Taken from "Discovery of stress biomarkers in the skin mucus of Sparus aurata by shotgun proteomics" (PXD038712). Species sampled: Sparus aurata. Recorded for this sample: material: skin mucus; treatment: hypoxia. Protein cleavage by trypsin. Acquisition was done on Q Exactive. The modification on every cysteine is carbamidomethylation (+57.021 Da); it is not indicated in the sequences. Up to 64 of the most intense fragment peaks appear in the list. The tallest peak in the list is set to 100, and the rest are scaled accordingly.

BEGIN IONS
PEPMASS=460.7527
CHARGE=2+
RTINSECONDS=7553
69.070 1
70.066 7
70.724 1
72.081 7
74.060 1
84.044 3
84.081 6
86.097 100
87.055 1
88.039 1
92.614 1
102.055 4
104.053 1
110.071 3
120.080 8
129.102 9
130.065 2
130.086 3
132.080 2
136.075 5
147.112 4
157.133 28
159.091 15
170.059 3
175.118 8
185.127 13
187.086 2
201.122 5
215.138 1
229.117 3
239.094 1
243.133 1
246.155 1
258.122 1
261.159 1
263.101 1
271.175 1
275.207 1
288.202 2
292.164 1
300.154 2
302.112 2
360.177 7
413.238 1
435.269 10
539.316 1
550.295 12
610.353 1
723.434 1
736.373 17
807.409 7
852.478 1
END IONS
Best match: LAWDFLR (very high, 99%)
Chemical formula: C45H65N11O10
Error: -0.8 ppm
Measured neutral mass: 919.491 Da
Stretches of unproven order: none
Explained peaks: {"y(1)+": 175.118, "y(2)+": 288.202, "y(3)+": 435.269, "y(4)+": 550.295, "y(5)+": 736.373, "y(6)+": 807.409, "b(2)+": 185.127, "y(2)-NH3+": 271.175, "y(5)-NH3++": 360.177, "a(2)+": 157.133, "AW internal": 258.122, "FL internal": 261.159, "DF internal": 263.101, "WD internal": 302.112, "L/I immonium": 86.097, "D immonium": 88.039, "F immonium": 120.080, "W immonium": 159.091}